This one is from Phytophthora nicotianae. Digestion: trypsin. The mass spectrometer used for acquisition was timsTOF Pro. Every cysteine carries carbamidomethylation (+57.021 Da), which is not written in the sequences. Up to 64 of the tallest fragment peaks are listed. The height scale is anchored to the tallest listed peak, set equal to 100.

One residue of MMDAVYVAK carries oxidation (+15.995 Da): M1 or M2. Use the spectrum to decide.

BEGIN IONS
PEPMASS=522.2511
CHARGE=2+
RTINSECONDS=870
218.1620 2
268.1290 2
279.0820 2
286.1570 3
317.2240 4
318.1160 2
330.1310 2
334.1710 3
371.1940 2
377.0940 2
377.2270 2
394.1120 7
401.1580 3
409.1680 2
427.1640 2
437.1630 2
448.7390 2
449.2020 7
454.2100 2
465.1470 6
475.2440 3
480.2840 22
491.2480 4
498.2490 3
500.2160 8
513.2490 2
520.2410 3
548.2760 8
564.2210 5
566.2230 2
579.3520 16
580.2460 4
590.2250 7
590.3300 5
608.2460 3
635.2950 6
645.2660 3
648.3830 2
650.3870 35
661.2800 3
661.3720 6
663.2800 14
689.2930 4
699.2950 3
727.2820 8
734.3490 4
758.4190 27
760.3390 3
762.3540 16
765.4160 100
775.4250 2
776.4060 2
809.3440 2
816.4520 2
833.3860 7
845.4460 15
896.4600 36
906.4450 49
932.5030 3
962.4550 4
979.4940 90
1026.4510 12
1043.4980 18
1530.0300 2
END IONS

The observation of y8++ at 448.7390 and y8+ at 896.4600 is consistent with M1 and inconsistent with M2. With the modification at M1, the peptide reads M[Oxidation]MDAVYVAK.

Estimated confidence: confident, 99%
Peak identities: 317.2240 y3+, 480.2840 y4+, 579.3520 y5+, 650.3870 y6+, 765.4160 y7+, 896.4600 y8+, 448.7390 y8++, 279.0820 b2+, 394.1120 b3+, 465.1470 b4+, 564.2210 b5+, 727.2820 b6+, 500.2160 b5-CH4SO+, 663.2800 b6-CH4SO+, 762.3540 b7-CH4SO+, 833.3860 b8-CH4SO+, 513.2490 precursor-H2O++, 1043.4980 precursor+, 318.1160 MDA internal, 449.2020 DAVY internal